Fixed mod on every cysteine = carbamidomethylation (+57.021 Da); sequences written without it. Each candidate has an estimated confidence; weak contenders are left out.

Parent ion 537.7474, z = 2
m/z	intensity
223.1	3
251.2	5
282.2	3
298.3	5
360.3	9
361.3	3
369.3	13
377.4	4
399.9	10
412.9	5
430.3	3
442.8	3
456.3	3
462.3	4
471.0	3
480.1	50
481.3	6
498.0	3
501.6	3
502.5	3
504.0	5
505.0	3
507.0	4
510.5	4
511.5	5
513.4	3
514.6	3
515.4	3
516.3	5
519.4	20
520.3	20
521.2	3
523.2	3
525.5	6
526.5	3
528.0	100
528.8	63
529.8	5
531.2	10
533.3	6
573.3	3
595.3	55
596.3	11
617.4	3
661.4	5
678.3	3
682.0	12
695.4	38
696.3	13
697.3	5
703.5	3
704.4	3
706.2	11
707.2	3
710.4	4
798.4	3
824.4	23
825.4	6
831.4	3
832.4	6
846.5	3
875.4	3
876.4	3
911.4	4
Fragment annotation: 369.3 -> y3, 595.3 -> y5, 710.4 -> y6, 824.4 -> y8, 911.4 -> y9, 251.2 -> b2, 480.1 -> b5, 706.2 -> b7, 223.1 -> a2, 596.3 -> y5 13C, 707.2 -> b7 13C, 825.4 -> y8 13C
Proposed peptides:
1. YSGGDPEPPR (99%)
Precursor error: +2.3 ppm | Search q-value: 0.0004

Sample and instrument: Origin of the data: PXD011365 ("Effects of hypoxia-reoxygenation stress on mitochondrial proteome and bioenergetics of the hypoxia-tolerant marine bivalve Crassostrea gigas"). In terms of species, the sample is from Magallana gigas. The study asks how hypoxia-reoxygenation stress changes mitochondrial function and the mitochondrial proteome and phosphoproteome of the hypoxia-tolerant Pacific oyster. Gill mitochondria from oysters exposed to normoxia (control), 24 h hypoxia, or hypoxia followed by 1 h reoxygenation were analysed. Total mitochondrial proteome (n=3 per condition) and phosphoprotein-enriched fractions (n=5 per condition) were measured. Sample conditions: material: gill mitochondria; extract: phosphoprotein-enriched mitochondrial proteins. Enzyme: trypsin. Fragments were measured at unit resolution, so match them within 0.5 m/z.